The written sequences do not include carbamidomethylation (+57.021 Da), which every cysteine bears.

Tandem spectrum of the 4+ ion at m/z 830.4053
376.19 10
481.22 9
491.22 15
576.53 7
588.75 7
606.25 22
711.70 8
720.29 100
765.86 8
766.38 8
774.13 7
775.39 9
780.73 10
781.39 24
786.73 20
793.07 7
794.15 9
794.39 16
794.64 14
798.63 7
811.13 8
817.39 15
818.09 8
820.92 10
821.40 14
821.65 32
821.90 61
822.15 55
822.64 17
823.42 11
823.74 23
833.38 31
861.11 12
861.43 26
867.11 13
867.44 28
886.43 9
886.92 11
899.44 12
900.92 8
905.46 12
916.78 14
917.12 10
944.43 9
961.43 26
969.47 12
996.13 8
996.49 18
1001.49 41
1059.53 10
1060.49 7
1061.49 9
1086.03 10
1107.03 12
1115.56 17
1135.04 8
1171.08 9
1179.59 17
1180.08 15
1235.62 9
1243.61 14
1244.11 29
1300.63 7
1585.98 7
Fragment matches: 720.29 y7, 1001.49 y27^3, 833.38 y8, 1244.11 b23^2 iso1, 867.44 b24^3 iso1, 961.43 y9, 606.25 y6, 786.73 b22^3, 1115.56 b21^2, 1179.59 b22^2, 491.22 y5, 1243.61 b23^2, 867.11 b24^3, 1107.03 b21-NH3^2, 376.19 y4, 1171.08 b22-NH3^2, 481.22 y9^2, 765.86 b15-H2O^2, 1060.49 y19^2
Candidate: AGTSPGTPNRIFFSDIHFGNIQQINDDGSGR
Confidence in the match: 0.90
Could also be: nothing close
Mods: none
Monoisotopic mass: 3317.5814 Da
Share of listed intensity explained: 41%
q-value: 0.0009
Species: Mus musculus
Order not shown by the fragments: A1-S4, P5-F12, F13-I21, G28-R31

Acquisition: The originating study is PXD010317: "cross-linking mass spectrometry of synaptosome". Source species: Mus musculus. Digestion of the proteins employed trypsin. Instrument and fragmentation method: LTQ Orbitrap Elite, CID.